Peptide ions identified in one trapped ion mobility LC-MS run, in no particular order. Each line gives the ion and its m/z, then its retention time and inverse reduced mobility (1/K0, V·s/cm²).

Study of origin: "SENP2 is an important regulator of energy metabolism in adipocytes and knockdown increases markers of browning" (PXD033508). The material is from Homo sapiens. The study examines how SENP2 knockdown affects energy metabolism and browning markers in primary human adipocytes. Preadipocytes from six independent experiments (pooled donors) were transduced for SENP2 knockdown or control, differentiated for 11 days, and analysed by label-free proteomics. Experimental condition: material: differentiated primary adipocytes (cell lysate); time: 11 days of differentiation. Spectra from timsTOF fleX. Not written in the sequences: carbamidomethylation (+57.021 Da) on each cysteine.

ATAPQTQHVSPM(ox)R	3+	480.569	4.7	0.786
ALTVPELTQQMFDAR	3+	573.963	64.8	0.814
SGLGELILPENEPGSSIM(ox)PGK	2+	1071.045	50.0	1.186
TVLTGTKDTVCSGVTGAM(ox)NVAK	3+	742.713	22.1	0.997
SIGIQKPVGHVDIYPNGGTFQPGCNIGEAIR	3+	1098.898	42.8	1.124
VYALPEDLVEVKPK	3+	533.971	41.2	0.810
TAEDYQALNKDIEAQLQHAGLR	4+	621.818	55.4	0.866
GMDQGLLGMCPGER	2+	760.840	37.4	0.986
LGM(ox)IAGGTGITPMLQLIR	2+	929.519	70.7	1.086
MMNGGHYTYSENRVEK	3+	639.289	6.8	0.857
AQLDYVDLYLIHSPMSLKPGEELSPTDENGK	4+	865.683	63.3	0.965
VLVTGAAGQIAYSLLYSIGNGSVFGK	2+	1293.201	80.7	1.322
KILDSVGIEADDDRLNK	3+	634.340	24.0	0.891
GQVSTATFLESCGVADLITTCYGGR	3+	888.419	72.9	1.053
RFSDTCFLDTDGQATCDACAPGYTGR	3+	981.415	35.0	0.968
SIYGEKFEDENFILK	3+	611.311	44.7	0.818
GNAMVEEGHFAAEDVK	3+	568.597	20.8	0.787
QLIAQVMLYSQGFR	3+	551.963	67.9	0.817
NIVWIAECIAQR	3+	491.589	63.6	0.774
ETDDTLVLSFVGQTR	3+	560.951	58.6	0.856
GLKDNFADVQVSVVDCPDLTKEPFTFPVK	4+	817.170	62.4	0.974
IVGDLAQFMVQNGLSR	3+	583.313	64.3	0.822
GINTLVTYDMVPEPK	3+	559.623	48.2	0.792
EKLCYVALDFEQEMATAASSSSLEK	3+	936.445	73.0	1.018
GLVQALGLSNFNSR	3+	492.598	54.7	0.793
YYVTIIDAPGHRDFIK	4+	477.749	36.6	0.787
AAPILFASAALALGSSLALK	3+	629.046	80.9	0.975
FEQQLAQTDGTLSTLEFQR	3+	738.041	47.3	0.992
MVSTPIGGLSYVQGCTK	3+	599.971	40.6	0.903
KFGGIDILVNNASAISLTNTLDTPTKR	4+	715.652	61.7	0.955
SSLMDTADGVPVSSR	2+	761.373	25.2	0.977
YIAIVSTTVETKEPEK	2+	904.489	25.0	1.138
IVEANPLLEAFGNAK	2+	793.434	61.8	1.015
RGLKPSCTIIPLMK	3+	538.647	30.1	0.871
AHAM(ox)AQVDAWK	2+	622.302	7.1	0.885
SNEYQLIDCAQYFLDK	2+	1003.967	69.5	1.131
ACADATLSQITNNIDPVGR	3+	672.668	49.6	0.841